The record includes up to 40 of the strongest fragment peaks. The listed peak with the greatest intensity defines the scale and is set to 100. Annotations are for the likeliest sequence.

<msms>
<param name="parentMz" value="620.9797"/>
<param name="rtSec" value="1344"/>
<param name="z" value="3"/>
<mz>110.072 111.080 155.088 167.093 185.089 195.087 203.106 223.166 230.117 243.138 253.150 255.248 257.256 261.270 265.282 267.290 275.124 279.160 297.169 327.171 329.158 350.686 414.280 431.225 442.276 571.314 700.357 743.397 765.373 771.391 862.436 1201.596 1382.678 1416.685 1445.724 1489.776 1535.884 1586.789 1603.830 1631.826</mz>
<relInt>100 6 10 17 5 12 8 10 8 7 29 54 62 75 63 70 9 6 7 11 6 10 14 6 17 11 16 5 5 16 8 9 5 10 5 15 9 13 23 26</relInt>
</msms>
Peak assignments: y2 +PN = 230.117 | b1 +[TMTpro]-H = 442.276 | b2 +E = 571.314 | b3 +E = 700.357 | b3(2+) = 350.686 | b4 +A = 771.391 | b12 = 1631.826 | b8-NH3 = 1201.596 | a1 = 414.280 | a12 = 1603.830 | imm(H) = 110.072
Possible peptides:
1. [TMTpro]-HEEAPGHRPTTNPN | 45%
2. none of these | 55%

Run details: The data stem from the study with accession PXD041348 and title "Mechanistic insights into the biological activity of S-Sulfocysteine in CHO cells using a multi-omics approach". Derived from Cricetulus griseus. Recorded for this sample: run type: fraction series; strain: CHO-K1 GS; material: cells; extract: tryptic peptides, high pH reversed-phase fraction; fraction: fraction 1. enzyme=trypsin. MS instrument: timsTOF Pro.